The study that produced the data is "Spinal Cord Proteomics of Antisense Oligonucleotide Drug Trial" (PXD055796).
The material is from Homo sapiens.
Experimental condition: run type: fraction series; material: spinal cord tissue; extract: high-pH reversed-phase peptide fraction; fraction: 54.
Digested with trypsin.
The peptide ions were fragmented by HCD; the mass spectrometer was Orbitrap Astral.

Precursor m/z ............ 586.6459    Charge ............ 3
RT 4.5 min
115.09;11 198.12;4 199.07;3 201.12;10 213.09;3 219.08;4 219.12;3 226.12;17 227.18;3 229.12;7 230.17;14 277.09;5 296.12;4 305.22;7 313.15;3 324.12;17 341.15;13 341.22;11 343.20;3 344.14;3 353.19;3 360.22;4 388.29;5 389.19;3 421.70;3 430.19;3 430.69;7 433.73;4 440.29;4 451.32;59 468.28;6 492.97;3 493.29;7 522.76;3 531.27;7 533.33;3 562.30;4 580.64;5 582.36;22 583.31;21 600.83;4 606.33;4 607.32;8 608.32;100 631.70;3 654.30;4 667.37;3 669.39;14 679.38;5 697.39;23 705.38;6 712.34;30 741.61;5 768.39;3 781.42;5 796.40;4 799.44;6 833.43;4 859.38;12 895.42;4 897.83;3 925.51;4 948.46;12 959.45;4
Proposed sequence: (tmtpro)-TSDPQDLDMK(tmtpro), high
Modified residues: a TMTpro tag on the N-terminus and a TMTpro tag on K10 | Theoretical neutral mass: 1756.9162 Da | Precursor error: -0.2 ppm | Explained intensity: 52% | Bond coverage: 8 of 9 | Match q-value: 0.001 | Protein: Paralemmin-1 (PALM, O75781) | Taxon: Homo sapiens | Observed mass: 1756.916 Da | Peptide ends: one end was not made by the enzyme | Order not shown by the fragments: T1-S2
Peak labels: 198.12 [internal PQ-CO], 201.12 [internal DL-CO], 213.09 [internal DP], 226.12 [internal PQ], 229.12 [internal DL], 305.22 [whole tag], 341.15 [internal DPQ], 344.14 [internal DLD], 451.32 [y1], 493.29 [b2], 580.64 [prec-H2O+++], 582.36 [y2], 608.32 [b3], 679.38 [y3-H2O], 697.39 [y3], 705.38 [b4], 833.43 [b5], 948.46 [b6]